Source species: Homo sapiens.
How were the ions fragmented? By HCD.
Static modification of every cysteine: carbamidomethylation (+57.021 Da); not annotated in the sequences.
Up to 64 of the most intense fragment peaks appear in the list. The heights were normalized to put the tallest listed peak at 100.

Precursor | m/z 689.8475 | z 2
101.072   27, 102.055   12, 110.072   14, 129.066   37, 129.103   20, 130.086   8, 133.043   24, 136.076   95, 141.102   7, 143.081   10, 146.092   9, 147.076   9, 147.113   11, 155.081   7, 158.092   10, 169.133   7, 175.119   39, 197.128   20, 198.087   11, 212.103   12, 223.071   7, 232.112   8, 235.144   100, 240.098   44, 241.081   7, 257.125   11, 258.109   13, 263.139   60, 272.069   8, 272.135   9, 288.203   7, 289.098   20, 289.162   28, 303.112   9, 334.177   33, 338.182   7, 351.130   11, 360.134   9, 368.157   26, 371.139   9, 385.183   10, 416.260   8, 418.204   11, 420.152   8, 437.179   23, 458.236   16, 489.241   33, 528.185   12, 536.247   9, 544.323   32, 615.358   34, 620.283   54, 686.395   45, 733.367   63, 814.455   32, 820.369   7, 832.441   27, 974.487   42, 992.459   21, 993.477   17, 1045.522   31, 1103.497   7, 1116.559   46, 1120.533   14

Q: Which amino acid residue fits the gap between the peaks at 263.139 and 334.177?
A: Observed difference: 71.038. Matching residue: alanine (A). Residue mass: 71.037.

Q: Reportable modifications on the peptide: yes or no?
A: Negative.

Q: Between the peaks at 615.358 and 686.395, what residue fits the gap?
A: The residue mass of alanine (A) is 71.037, which matches the gap of 71.037.

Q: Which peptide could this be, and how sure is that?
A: {"YVAACQAAGAQLR": 0.99}

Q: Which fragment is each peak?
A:
* 235.144 = a2+
* 136.076 = Imm-Y
* 263.139 = b2+
* 1116.559 = y11+
* 686.395 = y7+
* 974.487 = y9+
* 175.119 = y1+
* 129.066 = AG internal
* 615.358 = y6+
* 334.177 = b3+
* 814.455 = y8+
* 544.323 = y5+
* 1045.522 = y10+
* 101.072 = Imm-Q
* 133.043 = Imm-C(cam)
* 289.098 = CQ internal
* 257.125 = GAQ internal
* 158.092 = y1-NH3+
* 143.081 = AA internal
* 360.134 = ACQ internal
* 303.112 = AAC internal
* 416.260 = y3+
* 288.203 = y2+

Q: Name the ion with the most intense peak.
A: m/z 235.144 is due to a2+, that is, the first 2 residues (YV), charge 1+, minus CO.